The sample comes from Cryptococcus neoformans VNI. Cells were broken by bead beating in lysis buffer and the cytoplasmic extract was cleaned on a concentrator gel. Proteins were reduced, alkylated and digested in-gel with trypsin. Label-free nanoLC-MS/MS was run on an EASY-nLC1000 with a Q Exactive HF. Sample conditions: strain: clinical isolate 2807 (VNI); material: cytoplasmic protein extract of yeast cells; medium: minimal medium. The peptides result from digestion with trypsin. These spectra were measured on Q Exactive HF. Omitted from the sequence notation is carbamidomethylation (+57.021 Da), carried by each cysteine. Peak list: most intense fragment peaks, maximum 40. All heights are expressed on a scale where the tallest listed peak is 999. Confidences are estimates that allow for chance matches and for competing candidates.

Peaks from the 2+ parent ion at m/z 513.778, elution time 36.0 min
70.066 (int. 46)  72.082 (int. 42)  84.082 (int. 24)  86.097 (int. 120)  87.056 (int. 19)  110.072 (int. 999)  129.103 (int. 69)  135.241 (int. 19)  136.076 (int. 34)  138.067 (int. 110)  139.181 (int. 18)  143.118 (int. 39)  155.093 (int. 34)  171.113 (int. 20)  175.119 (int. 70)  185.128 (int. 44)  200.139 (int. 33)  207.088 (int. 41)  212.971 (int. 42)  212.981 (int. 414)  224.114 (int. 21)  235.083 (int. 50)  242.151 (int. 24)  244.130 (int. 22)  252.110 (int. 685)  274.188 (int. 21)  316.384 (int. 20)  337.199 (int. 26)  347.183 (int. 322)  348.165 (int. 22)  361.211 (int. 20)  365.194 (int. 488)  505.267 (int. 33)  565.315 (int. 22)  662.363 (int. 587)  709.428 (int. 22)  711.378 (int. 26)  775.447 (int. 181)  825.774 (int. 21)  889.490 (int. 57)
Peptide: HNIPTAAFR 0.99
Calculated mass: 1025.5407 Da
Explained intensity: 77%
Order not fixed by the main ion series: T5-F8
Peak identities:
70.066 → imm(P)
86.097 → imm(L/I)
87.056 → imm(N)
110.072 → imm(H)
175.119 → y1
224.114 → a2
235.083 → b2-NH3
244.130 → internal TAA
252.110 → b2
337.199 → a3
347.183 → b3-H2O
348.165 → b3-NH3
365.194 → b3
505.267 → precursor-NH3²⁺
565.315 → y5
662.363 → y6
775.447 → y7
889.490 → y8